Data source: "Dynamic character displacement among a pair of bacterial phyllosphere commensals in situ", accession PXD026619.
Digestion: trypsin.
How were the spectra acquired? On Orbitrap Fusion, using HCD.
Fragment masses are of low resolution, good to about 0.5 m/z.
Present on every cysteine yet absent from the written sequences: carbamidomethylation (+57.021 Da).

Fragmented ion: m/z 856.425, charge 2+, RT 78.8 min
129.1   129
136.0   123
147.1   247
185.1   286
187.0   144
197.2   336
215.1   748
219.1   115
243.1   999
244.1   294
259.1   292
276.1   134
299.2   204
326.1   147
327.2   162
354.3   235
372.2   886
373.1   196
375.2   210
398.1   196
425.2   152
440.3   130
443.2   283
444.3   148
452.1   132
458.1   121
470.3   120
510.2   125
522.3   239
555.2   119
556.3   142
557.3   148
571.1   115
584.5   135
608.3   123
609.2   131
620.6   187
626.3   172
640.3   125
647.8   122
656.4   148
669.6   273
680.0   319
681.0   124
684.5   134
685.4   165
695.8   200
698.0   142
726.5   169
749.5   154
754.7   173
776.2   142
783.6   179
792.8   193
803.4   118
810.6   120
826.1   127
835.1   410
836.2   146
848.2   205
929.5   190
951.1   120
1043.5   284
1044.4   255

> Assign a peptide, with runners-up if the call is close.
LEEIALNDEYFVEK
Posterior probability: 99%

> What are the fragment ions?
136.0 imm Y | 147.1 y1+ | 215.1 a2+ | 243.1 b2+ | 276.1 y2+ | 372.2 b3+ | 373.1 b3+ 13C | 375.2 y3+ | 522.3 y4+ | 556.3 b5+ | 669.6 b6+ | 685.4 y5+ | 783.6 b7+ | 929.5 y7+ | 1043.5 y8+

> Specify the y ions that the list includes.
y1, y2, y3, y4, y5, y7 and y8.